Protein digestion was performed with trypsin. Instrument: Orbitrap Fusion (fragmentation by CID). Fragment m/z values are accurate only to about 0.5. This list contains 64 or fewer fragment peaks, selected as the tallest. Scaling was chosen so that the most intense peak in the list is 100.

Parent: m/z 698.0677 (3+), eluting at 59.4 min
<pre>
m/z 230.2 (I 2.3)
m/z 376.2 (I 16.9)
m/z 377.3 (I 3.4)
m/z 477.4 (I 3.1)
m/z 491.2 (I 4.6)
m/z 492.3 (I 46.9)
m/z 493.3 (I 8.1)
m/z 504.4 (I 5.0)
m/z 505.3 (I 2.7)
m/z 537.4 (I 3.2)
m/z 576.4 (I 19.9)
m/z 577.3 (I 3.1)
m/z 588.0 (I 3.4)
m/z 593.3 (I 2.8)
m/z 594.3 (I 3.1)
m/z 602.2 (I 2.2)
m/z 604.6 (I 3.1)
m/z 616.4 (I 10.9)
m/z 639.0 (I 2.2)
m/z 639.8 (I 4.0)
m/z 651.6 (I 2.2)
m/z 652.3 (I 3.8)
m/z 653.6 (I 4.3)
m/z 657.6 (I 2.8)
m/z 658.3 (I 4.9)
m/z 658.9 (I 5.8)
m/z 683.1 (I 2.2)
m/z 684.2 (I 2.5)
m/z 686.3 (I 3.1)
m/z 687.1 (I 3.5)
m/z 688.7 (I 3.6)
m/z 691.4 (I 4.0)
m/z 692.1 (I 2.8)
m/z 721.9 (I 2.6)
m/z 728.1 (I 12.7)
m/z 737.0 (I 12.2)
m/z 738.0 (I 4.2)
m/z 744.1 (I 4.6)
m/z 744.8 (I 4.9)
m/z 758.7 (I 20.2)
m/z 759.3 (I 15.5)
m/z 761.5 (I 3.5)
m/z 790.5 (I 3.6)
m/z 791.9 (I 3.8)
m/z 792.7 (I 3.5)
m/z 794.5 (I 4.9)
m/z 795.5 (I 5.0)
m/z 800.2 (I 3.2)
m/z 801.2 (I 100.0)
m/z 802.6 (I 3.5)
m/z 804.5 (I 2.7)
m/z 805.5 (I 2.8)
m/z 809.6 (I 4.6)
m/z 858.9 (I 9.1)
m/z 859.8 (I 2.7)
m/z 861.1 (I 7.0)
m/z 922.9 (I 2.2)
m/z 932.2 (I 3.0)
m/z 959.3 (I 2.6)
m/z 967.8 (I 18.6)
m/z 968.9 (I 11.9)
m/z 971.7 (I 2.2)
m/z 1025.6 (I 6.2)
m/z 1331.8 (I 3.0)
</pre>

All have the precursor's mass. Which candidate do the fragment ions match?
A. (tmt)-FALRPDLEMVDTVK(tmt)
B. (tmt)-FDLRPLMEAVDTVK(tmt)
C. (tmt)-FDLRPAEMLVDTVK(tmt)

B = (tmt)-FDLRPLMEAVDTVK(tmt).

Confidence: 0.99
Annotation:
m/z 376.2: y1
m/z 492.3: b2
m/z 493.3: b2 iso1
m/z 576.4: y3
m/z 616.4: b8(2+)
m/z 691.4: y4
m/z 758.7: b11(2+)
m/z 761.5: b4
m/z 790.5: y5
m/z 801.2: y12(2+)
m/z 809.6: b12(2+)
m/z 858.9: b13(2+) or y13(2+)
m/z 971.7: b6
m/z 1331.8: y10